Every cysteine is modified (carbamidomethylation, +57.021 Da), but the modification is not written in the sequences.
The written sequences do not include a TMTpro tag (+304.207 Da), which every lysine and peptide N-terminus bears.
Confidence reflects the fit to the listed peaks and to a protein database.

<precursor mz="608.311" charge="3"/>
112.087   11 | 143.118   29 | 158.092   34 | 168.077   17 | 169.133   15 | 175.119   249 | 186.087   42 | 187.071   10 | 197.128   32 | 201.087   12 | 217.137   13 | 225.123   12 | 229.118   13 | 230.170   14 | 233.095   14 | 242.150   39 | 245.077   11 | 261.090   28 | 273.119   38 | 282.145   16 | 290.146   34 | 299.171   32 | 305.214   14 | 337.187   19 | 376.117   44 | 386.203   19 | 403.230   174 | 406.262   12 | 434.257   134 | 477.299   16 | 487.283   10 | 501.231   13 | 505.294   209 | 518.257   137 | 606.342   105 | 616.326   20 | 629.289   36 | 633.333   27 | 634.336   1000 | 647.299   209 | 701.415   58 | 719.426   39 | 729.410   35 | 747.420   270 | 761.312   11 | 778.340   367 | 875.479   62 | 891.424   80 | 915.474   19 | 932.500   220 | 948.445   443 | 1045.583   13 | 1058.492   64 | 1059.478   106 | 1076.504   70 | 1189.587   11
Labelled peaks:
175.119  y1
290.146  y2
403.230  y3
518.257  y4
647.299  y5
778.340  y6
891.424  y7
948.445  y8
1076.504  y9
1189.587  y10
434.257  b1
505.294  b2
634.336  b3
747.420  b4
875.479  b5
932.500  b6
1045.583  b7
158.092  y1-NH3
273.119  y2-NH3
386.203  y3-NH3
501.231  y4-NH3
629.289  y5-H2O
761.312  y6-NH3
1058.492  y9-H2O
1059.478  y9-NH3
487.283  b2-H2O
616.326  b3-H2O
729.410  b4-H2O
915.474  b6-NH3
406.262  a1
477.299  a2
606.342  a3
719.426  a4
186.087  internal-QG
201.087  internal-AE
229.118  internal-DL
233.095  internal-ME-CO
242.150  internal-IQ
245.077  internal-ED
261.090  internal-ME
299.171  internal-IQG
376.117  internal-MED
112.087  imm(R-NH3)
305.214  intact tag
Sequence: EAEIQGLMEDLDR (confidence 0.99)
Modified residues: only the fixed ones
Chemical formula: C70[13C]7H128N18[15N]2O28S
Calculated mass: 1821.9103 Da
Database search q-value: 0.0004
Protein's organism: Python bivittatus
Measured neutral mass: 1821.911 Da

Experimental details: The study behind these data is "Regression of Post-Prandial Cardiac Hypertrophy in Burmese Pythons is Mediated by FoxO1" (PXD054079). Source organism: Python bivittatus. The sample: material: heart ventricle tissue; mixed: pooled feeding timepoints (TMT multiplex). The sample was digested using trypsin. The instrument in this experiment was Q Exactive HF-X. Fragment m/z values are singly charged equivalents where a charge could be assigned, and as recorded otherwise.